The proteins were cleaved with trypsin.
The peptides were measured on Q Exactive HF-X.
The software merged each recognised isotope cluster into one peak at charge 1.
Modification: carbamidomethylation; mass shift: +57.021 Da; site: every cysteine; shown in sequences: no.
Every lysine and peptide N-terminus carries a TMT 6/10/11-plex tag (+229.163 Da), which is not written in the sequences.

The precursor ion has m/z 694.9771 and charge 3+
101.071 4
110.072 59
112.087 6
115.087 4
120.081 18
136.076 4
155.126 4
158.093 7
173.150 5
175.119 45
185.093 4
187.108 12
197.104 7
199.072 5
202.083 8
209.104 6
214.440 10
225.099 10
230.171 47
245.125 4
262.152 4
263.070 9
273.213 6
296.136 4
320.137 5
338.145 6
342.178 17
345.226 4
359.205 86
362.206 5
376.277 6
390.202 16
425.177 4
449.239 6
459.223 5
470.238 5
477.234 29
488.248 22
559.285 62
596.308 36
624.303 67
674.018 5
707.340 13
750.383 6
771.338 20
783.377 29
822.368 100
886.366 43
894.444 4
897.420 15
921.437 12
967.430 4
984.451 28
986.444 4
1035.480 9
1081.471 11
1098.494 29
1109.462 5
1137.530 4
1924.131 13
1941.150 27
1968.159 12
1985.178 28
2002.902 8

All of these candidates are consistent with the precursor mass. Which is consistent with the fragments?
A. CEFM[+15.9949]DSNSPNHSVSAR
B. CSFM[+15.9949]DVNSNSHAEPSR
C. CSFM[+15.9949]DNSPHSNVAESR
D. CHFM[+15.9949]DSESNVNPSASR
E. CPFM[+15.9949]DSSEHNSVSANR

Answer: B (CSFM[+15.9949]DVNSNSHAEPSR). How many b and y ions match? 2 for A, 14 for B, 7 for C, 3 for D and 2 for E.

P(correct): 0.99
Peak annotations: [(175.119, "y1"), (262.152, "y2"), (359.205, "y3"), (488.248, "y4"), (559.285, "y5"), (783.377, "y7"), (897.420, "y8"), (984.451, "y9"), (1098.494, "y10"), (390.202, "b1"), (477.234, "b2"), (624.303, "b3"), (771.338, "b4"), (886.366, "b5"), (158.093, "y1-NH3"), (245.125, "y2-NH3"), (342.178, "y3-NH3"), (470.238, "y4-H2O"), (459.223, "b2-H2O"), (707.340, "b4-CH4SO"), (822.368, "b5-CH4SO"), (921.437, "b6-CH4SO"), (967.430, "b6-H2O"), (1035.480, "b7-CH4SO"), (1081.471, "b7-H2O"), (362.206, "a1"), (449.239, "a2"), (596.308, "a3"), (185.093, "internal PS"), (197.104, "internal SH-CO"), (202.083, "internal NS"), (209.104, "internal HA"), (225.099, "internal SH"), (263.070, "internal M[+15.9949]D"), (296.136, "internal SHA"), (320.137, "internal HAE-H2O"), (338.145, "internal HAE"), (425.177, "internal SHAE"), (110.072, "immonium H"), (112.087, "immonium R-NH3"), (120.081, "immonium F"), (230.171, "cleaved tag")]